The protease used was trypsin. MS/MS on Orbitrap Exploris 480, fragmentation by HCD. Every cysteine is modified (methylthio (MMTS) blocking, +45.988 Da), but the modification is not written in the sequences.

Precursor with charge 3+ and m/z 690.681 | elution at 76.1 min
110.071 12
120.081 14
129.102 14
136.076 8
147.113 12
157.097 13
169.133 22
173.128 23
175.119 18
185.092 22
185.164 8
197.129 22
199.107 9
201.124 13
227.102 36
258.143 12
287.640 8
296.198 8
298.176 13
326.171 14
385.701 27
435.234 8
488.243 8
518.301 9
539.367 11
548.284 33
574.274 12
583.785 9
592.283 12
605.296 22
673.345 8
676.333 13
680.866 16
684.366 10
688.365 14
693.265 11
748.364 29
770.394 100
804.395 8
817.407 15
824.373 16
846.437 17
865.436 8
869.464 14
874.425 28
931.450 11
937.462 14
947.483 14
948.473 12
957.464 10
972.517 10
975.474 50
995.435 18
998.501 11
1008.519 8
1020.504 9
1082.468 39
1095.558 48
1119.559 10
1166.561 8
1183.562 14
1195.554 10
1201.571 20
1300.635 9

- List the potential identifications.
    RVVIACEGTPEVPVHFDR - 0.99

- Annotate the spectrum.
  y6	770.39
b9	975.47
y9	1095.56
PE internal	227.10
y9(2+)	548.28
b8	874.43
y6(2+)	385.70
VP internal	197.13
VP-CO internal	169.13
b11	1201.57
y1	175.12
a8	846.44
b7	817.41
PEV internal	326.17
b6	688.37
b2-NH3(2+)	120.08
y7	869.46
b11-H2O	1183.56
a9	947.48
b11-H2O(2+)	592.28
Imm-H	110.07
y4	574.27
b5	539.37
y8	998.50
y17(2+)	957.46
TP internal	199.11
b12	1300.64
VPV internal	296.20
y4(2+)	287.64
y7(2+)	435.23
b9(2+)	488.24
y5	673.35

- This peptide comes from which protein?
  Ribonuclease 4 (Rnase4, O55004), residues 130 to 147.

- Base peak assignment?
  Ion: y6. m/z: 770.394. Corresponds to the last 6 residues (PVHFDR), charge 1+.

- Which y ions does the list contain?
  y1, y4, y5, y6, y7, y8, y9 and y17.